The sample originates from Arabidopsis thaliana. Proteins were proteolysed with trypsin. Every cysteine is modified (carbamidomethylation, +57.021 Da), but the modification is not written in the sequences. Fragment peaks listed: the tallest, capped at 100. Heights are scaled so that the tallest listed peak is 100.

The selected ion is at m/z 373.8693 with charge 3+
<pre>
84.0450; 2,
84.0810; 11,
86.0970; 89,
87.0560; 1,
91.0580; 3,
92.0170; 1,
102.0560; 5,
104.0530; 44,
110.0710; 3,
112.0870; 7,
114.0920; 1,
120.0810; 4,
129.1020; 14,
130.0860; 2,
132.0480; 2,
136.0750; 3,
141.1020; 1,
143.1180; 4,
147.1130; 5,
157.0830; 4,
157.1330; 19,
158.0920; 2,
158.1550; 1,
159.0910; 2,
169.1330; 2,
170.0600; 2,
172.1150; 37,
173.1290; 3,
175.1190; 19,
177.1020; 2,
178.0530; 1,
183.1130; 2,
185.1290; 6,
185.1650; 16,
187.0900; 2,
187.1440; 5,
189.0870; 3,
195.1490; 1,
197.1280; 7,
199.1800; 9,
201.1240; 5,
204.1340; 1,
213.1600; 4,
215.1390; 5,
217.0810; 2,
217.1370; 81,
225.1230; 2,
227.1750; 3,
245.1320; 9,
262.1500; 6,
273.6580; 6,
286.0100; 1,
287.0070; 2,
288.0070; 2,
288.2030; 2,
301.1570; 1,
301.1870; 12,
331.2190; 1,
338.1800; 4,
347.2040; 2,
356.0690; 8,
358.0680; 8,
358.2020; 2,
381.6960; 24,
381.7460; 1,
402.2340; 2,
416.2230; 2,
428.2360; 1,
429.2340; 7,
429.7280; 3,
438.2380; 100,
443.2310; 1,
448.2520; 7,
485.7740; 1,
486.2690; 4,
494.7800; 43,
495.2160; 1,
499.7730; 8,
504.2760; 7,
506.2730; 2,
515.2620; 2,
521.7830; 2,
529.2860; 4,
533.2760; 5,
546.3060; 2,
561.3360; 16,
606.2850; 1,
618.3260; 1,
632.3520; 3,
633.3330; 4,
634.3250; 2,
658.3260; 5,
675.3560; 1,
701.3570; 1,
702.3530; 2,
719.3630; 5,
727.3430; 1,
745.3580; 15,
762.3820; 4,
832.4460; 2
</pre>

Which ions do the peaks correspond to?
175.12  y1
331.22  y2
546.31  y4
273.66  y4++
675.36  y5
338.18  y5++
762.38  y6
381.70  y6++
438.24  y7++
494.78  y8++
245.13  b2
158.09  y1-NH3
428.24  y3-NH3
529.29  y4-NH3
658.33  y5-NH3
745.36  y6-NH3
429.23  y7-H2O++
429.73  y7-NH3++
485.77  y8-H2O++
486.27  y8-NH3++
217.14  a2
173.13  int(IS-CO)
183.11  int(IS-H2O)
189.09  int(SE-CO)
199.18  int(II-CO)
201.12  int(IS)
217.08  int(SE)
227.18  int(II)
84.05  immonium E-H2O
86.10  immonium L/I
87.06  immonium N
102.06  immonium E
104.05  immonium M
112.09  immonium R-NH3

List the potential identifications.
MIISETNRR (0.99)